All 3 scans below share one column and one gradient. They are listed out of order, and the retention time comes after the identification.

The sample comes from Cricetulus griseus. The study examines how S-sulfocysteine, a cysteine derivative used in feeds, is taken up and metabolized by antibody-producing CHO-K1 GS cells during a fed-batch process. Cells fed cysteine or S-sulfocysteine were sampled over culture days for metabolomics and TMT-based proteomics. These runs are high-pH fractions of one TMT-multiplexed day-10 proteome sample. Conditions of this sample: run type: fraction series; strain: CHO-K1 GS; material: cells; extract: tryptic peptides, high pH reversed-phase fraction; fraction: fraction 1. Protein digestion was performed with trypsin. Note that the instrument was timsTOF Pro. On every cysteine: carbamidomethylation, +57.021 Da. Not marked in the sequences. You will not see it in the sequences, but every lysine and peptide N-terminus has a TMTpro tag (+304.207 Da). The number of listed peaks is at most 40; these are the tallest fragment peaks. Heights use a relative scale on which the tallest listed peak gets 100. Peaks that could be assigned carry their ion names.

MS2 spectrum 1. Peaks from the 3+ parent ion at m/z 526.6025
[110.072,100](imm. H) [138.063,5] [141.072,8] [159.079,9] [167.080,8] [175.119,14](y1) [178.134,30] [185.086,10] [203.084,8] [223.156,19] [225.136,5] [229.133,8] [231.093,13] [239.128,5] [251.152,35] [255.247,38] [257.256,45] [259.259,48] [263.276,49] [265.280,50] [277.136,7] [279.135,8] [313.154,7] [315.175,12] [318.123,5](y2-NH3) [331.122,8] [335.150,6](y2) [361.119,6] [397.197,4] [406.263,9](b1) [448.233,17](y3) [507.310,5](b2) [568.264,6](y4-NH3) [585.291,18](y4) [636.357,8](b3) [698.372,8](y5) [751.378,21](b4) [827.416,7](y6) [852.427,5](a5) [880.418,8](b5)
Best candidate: TTEDELHICR
Certainty: 99%
Recorded at 63.2 min

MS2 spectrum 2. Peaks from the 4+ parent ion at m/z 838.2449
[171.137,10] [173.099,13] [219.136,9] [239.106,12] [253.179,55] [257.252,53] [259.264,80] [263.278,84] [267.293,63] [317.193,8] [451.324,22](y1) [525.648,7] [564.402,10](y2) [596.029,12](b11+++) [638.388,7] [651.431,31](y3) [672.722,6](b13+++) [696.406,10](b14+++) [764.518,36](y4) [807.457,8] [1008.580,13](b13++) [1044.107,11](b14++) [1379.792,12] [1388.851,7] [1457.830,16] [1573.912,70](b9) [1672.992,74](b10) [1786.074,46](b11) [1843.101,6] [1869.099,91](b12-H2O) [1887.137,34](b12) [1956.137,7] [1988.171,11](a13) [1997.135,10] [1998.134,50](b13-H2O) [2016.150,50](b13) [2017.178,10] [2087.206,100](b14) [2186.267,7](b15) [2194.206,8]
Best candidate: TKVHAELADVLTEAVVDSVLSIK
Certainty: 99%
Recorded at 176.6 min

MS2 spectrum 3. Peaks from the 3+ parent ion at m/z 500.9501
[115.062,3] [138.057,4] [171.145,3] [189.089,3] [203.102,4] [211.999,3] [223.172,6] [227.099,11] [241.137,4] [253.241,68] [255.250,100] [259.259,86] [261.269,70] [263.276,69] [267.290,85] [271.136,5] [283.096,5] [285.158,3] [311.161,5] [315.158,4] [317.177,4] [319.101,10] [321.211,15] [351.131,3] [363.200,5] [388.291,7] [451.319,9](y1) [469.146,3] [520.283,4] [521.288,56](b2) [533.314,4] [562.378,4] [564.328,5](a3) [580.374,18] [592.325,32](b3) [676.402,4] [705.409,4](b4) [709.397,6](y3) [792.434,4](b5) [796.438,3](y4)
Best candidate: TDAISEEK
Certainty: 99%
Recorded at 69.9 min